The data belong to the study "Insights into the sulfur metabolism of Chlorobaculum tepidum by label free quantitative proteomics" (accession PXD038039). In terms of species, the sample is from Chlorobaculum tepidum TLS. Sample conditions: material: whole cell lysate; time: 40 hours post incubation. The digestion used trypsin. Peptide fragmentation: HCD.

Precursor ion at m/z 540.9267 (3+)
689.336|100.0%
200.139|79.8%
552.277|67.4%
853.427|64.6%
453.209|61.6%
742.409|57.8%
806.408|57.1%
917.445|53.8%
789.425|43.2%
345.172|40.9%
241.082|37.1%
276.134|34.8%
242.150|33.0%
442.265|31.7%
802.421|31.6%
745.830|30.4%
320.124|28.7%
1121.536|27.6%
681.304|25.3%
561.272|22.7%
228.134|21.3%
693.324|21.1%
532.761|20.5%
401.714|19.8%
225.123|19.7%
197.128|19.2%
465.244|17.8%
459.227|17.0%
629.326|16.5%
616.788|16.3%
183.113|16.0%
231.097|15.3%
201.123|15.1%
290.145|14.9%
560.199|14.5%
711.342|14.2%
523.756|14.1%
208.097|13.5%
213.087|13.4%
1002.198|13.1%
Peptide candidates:
1. LQEEGFDIHVYDR | 99%
Error: +0.2 ppm
Share of listed intensity explained: 53%
Bonds covered: 9 of 12
Order not shown by the fragments: L1-Q2, D12-R13
Marked peaks: {"y2": 290.145, "y3": 453.209, "y4": 552.277, "y5": 689.336, "y5^2": 345.172, "y6": 802.421, "y6^2": 401.714, "y7": 917.445, "y7^2": 459.227, "y8^2": 532.761, "y9": 1121.536, "y9^2": 561.272, "b2": 242.150, "y8-H2O^2": 523.756, "y10-H2O^2": 616.788, "y11-H2O^2": 681.304, "y12-NH3^2": 745.830, "b2-NH3": 225.123, "int GFD": 320.124, "int DIHV": 465.244}